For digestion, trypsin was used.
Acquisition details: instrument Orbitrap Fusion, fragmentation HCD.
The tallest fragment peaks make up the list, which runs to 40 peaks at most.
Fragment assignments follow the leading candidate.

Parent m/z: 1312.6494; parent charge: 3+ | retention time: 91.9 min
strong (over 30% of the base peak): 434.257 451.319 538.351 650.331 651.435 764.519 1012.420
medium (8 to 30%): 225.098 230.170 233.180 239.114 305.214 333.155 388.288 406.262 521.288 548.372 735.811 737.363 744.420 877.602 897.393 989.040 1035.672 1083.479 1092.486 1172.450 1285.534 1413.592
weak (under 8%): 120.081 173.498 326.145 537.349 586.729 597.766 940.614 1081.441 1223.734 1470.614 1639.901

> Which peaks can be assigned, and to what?
451.319 is y1 +K[TMTpro], 538.351 is y2 +S, 651.435 is y3 +I, 764.519 is y4 +L, 877.602 is y5 +L, 1035.672 is y7 +GT, 1223.734 is y9 +GM, 1639.901 is y15, 989.040 is y18^2+ +HSL, 434.257 is b1 +[TMTpro]-E, 521.288 is b2 +S, 650.331 is b3 +E, 737.363 is b4 +S, 897.393 is b5 +C[Carbamidomethyl], 1012.420 is b6 +D, 1172.450 is b7 +C[Carbamidomethyl], 1285.534 is b8 +L, 1413.592 is b9 +Q, 1470.614 is b10 +G, 1092.486 is b16^2+, 1083.479 is b16-18^2+, 406.262 is a1, 225.098 is int. HS, 239.114 is int. TH, 326.145 is int. THS, 333.155 is int. QGF, 120.081 is imm(F), 305.214 is cleaved tag

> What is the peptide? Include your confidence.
{"[TMTpro]-ESESC[Carbamidomethyl]DC[Carbamidomethyl]LQGFQLTHSLGGGTGSGMGTLLISK[TMTpro]": "99%"}

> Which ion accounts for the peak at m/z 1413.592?
The m/z 1413.592 peak is b9, meaning the first 9 residues (ESESCDCLQ), charge 1+.

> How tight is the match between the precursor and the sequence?
The computed m/z is 1312.6526; the error is therefore -2.5 ppm.

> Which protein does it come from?
Tubulin beta-2A chain (Tubb2a, P85108), residues 123 to 154 (other genes whose proteins hold it: 2).